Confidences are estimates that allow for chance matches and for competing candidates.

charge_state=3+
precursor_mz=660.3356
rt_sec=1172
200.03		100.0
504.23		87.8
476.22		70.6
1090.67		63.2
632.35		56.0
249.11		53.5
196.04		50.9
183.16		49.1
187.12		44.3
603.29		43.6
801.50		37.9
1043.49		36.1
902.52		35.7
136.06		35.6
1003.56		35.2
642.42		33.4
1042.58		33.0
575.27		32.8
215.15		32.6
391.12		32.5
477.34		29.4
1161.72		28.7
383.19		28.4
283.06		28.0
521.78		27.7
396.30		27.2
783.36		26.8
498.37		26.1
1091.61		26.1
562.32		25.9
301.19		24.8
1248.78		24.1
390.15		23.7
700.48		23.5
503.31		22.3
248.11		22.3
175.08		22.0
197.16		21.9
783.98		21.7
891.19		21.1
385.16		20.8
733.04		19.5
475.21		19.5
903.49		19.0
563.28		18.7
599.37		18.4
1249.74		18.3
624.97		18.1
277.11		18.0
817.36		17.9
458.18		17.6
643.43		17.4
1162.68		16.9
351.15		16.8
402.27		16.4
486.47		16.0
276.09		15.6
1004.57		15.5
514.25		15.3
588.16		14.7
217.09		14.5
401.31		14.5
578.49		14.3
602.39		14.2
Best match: AQTITSESASTTTTTHITK
Certainty: 99%
Mods: none | Formula: C81H139N23O34 | Calculated mass: 1977.9855 Da | Explained intensity: 38% | Backbone bonds with an ion: 15 of 18 | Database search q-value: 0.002 | From protein: Band 4.1-like protein 2 (Epb41l2, O70318) | Specificity: one end was not made by the enzyme | Residues whose order the peaks leave open: A1-Q2, H16-I17, T18-K19
Identified fragments: 248.11 is y2 +TK | 498.37 is y4 +HI | 599.37 is y5 +T | 700.48 is y6 +T | 801.50 is y7 +T | 401.31 is y7 2+ | 902.52 is y8 +T | 1003.56 is y9 +T | 1090.67 is y10 +S | 1161.72 is y11 +A | 1248.78 is y12 +S | 624.97 is y12 2+ | 733.04 is y14 2+ +SE | 783.36 is y15 2+ +T | 200.03 is b2 +AQ | 301.19 is b3 +T | 602.39 is b6 +ITS | 183.16 is b2-NH3 | 396.30 is b4-H2O | 903.49 is y8 M+1 | 1004.57 is y9 M+1 | 1091.61 is y10 M+1 | 1162.68 is y11 M+1 | 1249.74 is y12 M+1

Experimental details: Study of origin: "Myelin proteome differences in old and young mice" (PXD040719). Sample from Mus musculus. Sample details: strain: C57BL/6J; material: sciatic nerve myelin fraction (pooled nerves); extract: myelin isolated by sucrose gradient ultracentrifugation. Digestion: trypsin. Mass spectrometer: Orbitrap Fusion Lumos. Fragmentation method: HCD. Fragment m/z values are accurate only to about 0.5.